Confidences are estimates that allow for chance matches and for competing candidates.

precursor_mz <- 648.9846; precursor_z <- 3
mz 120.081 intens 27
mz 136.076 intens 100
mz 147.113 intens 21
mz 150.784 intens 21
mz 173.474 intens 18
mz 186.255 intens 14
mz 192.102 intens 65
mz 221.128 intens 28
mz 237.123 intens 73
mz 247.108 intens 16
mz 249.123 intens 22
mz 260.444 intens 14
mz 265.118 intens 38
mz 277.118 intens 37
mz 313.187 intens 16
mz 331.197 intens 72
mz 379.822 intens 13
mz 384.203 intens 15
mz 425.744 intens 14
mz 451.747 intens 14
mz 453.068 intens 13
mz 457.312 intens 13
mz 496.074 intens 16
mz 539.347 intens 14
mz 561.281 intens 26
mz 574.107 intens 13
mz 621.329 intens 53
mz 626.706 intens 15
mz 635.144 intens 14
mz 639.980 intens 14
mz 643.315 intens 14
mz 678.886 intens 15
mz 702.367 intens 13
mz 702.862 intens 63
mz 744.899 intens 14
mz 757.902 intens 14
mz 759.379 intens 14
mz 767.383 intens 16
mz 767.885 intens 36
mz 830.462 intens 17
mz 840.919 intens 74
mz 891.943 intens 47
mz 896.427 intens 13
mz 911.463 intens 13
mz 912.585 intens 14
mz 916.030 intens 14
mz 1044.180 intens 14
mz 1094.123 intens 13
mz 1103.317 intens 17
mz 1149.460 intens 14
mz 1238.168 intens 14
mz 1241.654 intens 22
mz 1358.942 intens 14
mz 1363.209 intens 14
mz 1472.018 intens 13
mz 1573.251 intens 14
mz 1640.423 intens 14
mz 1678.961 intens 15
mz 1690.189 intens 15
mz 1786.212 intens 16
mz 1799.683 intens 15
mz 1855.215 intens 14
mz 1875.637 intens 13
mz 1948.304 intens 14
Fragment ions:
imm(F)	120.081
imm(Y)	136.076
y1	147.113
internal TF-CO	221.128
a2	237.123
b2-H2O	247.108
internal TF	249.123
b2	265.118
internal FE	277.118
y3-H2O	313.187
y3	331.197
y11++	621.329
precursor-NH3+++	643.315
y6	702.367
y12++	702.862
y13++	767.383
y7	830.462
y14++	840.919
y11	1241.654
Sequences that fit:
1. YTFEYPAGWKEEIPSK (confidence 99%)
Calculated mass: 1943.9305 Da
Share of listed intensity explained: 49%
Source protein: PsbP C-terminal domain-containing protein (CHLRE_03g198850v5, A8IXV0)
Taxon: Chlamydomonas reinhardtii
Observed mass: 1943.932 Da

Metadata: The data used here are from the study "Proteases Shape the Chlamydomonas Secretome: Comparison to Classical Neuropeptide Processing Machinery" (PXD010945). The biological material was derived from Chlamydomonas reinhardtii. The sample: material: soluble secretome of mating gametes; extract: SDS-PAGE gel slice, tryptic digest. Proteins were subjected to digestion with trypsin. Instrument | Orbitrap Fusion.